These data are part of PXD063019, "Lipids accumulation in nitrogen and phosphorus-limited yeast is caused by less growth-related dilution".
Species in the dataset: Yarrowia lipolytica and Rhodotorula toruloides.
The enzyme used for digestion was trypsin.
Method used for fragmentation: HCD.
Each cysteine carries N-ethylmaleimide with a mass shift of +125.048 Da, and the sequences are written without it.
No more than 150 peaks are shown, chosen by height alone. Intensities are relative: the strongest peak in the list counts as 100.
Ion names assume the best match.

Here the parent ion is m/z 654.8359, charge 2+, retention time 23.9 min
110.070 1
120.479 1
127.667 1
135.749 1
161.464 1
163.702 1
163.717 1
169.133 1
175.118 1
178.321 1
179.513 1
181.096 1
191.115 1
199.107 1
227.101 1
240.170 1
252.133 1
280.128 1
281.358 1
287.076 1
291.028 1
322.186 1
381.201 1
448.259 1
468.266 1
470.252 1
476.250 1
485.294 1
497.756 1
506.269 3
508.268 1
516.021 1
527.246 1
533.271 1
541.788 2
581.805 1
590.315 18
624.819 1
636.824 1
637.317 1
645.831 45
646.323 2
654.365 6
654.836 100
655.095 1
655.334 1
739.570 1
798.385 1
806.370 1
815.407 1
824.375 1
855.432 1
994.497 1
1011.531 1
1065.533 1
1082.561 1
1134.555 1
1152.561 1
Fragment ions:
175.118  y1
199.107  a2
227.101  b2
280.128  b3-H2O
468.266  y4-NH3
476.250  b5-H2O
485.294  y4
497.756  y9-NH3^2
506.269  y9^2
527.246  internal PVSNE
533.271  y10-NH3^2
541.788  y10^2
581.805  y11-NH3^2
590.315  y11^2
645.831  precursor-H2O^2
646.323  precursor-NH3^2
654.836  precursor^2
655.334  precursor^2 13C
798.385  y7-NH3
806.370  b8-H2O
815.407  y7
824.375  b8
994.497  y9-NH3
1011.531  y9
1065.533  y10-NH3
1082.561  y10
1134.555  b11
Peptide call: EPAPVSNEGPRR
Confidence: 0.90
Alternative assignments: none close
Calculated mass: 1307.6582 Da; Precursor mass error: -0.7 ppm; Matched intensity: 92%; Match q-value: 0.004; From protein: BY PROTMAP: gi|472587049|gb|EMS24548.1| MFS transporter, siderochrome-iron transporter [Rhodosporidium toruloides NP11] gi|647394766|emb|CDR36000.1| RHTO0S01e11980g1_1 [Rhodosporidium toruloides] (FGENESH: predicted gene_2.369, A0A0K3C6P7); Taxon: Rhodotorula toruloides; Measured neutral mass: 1307.657 Da; Specificity: one end was not made by the enzyme; Stretches of unproven order: P4-V5, S6-E8, G9-R11